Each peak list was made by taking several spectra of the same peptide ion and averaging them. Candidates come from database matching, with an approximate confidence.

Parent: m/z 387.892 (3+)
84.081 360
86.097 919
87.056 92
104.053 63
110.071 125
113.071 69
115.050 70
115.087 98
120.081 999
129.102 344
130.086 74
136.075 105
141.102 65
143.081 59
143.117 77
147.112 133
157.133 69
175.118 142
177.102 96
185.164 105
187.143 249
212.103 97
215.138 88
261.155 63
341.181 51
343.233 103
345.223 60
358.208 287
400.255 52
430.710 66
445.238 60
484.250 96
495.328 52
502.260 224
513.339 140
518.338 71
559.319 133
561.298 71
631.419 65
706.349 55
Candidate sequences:
* KTIIGFGSPNK | almost certain, 99%
Backbone bonds with an ion: 8 of 10 | Protein match: Transketolase 1 (tktA, P27302) | Residues: 244-254 | Protein's organism: Escherichia coli
Peak identities: 147.112 -> y1+ +K | 261.155 -> y2+ +N | 358.208 -> y3+ +P | 445.238 -> y4+ +S | 502.260 -> y5+ +G | 706.349 -> y7+ +GF | 343.233 -> b3+ +KTI | 513.339 -> b5+ +IG | 129.102 -> y1-H2O+ | 130.086 -> y1-NH3+ | 341.181 -> y3-NH3+ | 484.250 -> y5-H2O+ | 495.328 -> b5-H2O+ | 187.143 -> int TI-CO | 212.103 -> int PN | 215.138 -> int TI | 84.081 -> immonium K-NH3 | 86.097 -> immonium L/I | 87.056 -> immonium N | 120.081 -> immonium F

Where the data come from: The sample is from Escherichia coli. The method of fragmentation was HCD.